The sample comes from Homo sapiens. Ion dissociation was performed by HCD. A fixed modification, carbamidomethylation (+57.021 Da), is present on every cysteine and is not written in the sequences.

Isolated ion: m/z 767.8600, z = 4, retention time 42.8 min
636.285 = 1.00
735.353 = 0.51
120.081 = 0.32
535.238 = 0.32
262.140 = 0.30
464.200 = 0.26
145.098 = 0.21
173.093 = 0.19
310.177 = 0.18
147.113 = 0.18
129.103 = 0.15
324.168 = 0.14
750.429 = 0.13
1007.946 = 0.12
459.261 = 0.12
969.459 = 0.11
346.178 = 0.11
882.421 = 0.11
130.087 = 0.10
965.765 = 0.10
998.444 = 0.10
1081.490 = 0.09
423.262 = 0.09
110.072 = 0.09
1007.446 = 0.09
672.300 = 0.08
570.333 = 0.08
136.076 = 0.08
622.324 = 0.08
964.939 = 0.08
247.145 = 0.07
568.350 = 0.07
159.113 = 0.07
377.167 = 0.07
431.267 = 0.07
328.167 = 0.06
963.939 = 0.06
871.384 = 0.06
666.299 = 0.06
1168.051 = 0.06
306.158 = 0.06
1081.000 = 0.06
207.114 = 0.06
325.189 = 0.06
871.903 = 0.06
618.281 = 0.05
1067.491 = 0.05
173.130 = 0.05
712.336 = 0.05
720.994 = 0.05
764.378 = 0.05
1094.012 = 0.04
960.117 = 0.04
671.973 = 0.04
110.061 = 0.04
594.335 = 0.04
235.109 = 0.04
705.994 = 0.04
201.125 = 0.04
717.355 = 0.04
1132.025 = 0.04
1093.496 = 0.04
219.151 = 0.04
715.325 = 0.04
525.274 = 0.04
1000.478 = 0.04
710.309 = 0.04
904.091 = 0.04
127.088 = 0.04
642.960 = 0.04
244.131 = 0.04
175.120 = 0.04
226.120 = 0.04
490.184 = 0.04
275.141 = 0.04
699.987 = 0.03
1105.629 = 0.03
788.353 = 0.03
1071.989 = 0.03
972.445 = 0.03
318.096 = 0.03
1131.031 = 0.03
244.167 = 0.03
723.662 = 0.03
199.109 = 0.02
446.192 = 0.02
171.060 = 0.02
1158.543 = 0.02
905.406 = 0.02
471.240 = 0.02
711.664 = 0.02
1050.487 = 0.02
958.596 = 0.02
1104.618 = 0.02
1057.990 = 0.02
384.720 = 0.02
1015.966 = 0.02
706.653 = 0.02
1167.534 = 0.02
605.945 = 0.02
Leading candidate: [+42.0106]-FRAHTATVRSVHFCSDGQSFVTASDDK
Chance of being right: 90%
PTMs: acetylation on the N-terminus | Chemical formula: C131H198N40O44S | Share of listed intensity explained: 56% | Cleavages seen: 11 of 26 | Protein's organism: Homo sapiens | Neutral mass: 3067.411 Da | Order taken from the database: F1-T5, A6-V8, R9-Q18
Assigned peaks: 110.072 [imm H]; 120.081 [imm F]; 129.103 [y_1-H2O]; 130.087 [y_1-NH3]; 145.098 [int TA-CO]; 147.113 [y_1]; 173.093 [int TA]; 173.130 [int TV-CO]; 201.125 [int TV]; 207.114 [int SF-CO]; 219.151 [int FV-CO]; 235.109 [int SF]; 244.131 [y_2-H2O]; 247.145 [int FV]; 262.140 [y_2]; 306.158 [int SVH-H2O]; 318.096 [int SDD]; 324.168 [int SVH]; 328.167 [b_5++]; 377.167 [y_3]; 446.192 [y_4-H2O]; 464.200 [y_4]; 535.238 [y_5]; 636.285 [y_6]; 735.353 [y_7]; 882.421 [y_8]; 969.459 [y_9]; 1071.989 [y_19++]; 1094.012 [b_19++]; 1158.543 [b_20-H2O++]